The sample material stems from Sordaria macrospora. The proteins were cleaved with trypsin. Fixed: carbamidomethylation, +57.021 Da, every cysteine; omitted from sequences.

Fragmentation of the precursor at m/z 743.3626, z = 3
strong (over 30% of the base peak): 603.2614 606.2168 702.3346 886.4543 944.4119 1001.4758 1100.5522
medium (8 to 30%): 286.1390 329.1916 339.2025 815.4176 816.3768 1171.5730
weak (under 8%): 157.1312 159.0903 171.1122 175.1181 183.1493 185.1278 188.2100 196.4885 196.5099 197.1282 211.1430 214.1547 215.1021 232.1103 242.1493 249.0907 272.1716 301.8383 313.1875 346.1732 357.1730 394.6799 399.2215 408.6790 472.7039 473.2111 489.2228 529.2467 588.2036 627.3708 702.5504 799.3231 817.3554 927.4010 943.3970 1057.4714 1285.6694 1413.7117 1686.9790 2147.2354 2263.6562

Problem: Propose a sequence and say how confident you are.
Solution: M[+15.9949]TDQNPIQIAVDAIVNCGPR
Conf.: 99%

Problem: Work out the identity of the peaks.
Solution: 702.3346: y6, 1001.4758: y9, 606.2168: b5, 1100.5522: y10, 886.4543: y8, 603.2614: y5, 944.4119: b8, 815.4176: y7, 1171.5730: y11, 329.1916: y3, 339.2025: PIQ internal, 286.1390: AVD internal, 489.2228: y4, 214.1547: IQ-CO internal, 242.1493: IQ internal, 185.1278: IA internal, 399.2215: IAVD internal, 249.0907: b2, 211.1430: PI internal, 215.1021: VD internal, 799.3231: b7-NH3, 171.1122: AV internal, 588.2036: b5-H2O, 272.1716: y2, 183.1493: PI-CO internal, 357.1730: AVDA internal, 175.1181: y1, 313.1875: QIA internal

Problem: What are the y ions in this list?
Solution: y1, y2, y3, y4, y5, y6, y7, y8, y9, y10 and y11.

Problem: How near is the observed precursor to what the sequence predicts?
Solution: Error -2.9 ppm vs. calculated m/z 743.3648.